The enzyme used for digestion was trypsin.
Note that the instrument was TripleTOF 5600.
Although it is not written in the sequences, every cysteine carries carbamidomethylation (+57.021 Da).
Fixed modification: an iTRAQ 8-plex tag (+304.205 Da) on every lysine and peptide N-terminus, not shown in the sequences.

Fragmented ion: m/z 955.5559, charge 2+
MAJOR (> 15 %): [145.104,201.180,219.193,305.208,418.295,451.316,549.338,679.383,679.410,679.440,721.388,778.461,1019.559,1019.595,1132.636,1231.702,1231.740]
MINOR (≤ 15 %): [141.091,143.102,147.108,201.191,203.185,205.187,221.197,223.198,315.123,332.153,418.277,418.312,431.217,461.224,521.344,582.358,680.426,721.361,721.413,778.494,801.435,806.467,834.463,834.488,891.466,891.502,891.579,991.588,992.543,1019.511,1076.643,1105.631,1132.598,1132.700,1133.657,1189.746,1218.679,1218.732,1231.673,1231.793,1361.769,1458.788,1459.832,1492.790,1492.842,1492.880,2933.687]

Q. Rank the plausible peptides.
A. {"LMGDLGQIVPMK": "99%"}

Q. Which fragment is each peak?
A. b1 418.295, y1 451.316, a2 521.344, b2 549.338, y2 582.358, y3 679.410, b4 721.388, y4 778.494, b5 834.463, b6 891.502, y5 891.579, b7 1019.559, y7 1076.643, b8 1132.636, y8 1189.746, b9 1231.702, y10 1361.769, y11 1492.842

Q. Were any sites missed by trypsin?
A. None present.

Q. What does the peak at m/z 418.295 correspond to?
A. The peak at m/z 418.295 is assigned to b1, which represents the first residue (L), charge 1+.